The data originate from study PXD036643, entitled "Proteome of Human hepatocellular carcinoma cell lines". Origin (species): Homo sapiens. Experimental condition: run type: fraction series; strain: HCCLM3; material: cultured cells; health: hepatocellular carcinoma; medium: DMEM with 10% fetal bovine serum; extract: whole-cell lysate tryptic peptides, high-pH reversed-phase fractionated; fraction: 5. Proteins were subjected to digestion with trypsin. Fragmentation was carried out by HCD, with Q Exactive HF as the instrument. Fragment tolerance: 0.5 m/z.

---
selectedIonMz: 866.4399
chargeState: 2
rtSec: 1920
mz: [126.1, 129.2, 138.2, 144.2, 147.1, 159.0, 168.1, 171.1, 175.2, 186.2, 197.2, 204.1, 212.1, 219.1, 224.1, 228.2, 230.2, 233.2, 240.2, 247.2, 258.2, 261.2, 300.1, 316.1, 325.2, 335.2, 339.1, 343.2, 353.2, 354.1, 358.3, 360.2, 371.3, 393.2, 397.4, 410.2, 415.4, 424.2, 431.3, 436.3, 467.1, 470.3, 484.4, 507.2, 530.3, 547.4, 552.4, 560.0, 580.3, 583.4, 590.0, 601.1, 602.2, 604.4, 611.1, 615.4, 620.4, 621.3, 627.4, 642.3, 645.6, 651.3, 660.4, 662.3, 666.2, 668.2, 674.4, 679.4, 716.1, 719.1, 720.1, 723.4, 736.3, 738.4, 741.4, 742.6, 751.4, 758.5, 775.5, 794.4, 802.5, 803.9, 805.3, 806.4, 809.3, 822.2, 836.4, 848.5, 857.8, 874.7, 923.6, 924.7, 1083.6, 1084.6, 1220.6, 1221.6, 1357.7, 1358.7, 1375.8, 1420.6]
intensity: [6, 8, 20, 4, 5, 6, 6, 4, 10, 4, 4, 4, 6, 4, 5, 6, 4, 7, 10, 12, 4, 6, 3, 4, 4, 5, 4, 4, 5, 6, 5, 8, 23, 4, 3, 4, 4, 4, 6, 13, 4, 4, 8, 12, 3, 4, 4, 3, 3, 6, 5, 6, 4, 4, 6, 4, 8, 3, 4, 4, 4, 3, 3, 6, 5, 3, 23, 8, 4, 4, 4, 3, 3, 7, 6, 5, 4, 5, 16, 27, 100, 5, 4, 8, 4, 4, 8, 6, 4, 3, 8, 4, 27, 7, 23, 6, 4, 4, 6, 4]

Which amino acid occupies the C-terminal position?
Arginine, symbol R.

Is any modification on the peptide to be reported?
Yes. Modification entry: carbamidomethylation on C6.

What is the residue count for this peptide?
The peptide has 14 residues.

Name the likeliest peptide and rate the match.
  FINHHC[+57.0215]EPNLVPVR (99%)

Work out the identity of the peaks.
175.2 [y1] | 371.3 [y3] | 470.3 [y4] | 583.4 [y5] | 794.4 [y7] | 923.6 [y8] | 1083.6 [y9] | 1220.6 [y10] | 1357.7 [y11] | 261.2 [b2] | 809.3 [b6] | 353.2 [y3-H2O] | 358.3 [b3-NH3] | 233.2 [a2] | 484.4 [a4] | 924.7 [y8 13C] | 1084.6 [y9 13C] | 1221.6 [y10 13C] | 1358.7 [y11 13C]

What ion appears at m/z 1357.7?
The signal at m/z 1357.7 corresponds to y11, namely the last 11 residues (HHCEPNLVPVR), charge 1+.

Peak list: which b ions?
b2 and b6.

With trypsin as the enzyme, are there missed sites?
None present.

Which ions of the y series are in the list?
y1, y3, y4, y5, y7, y8, y9, y10 and y11.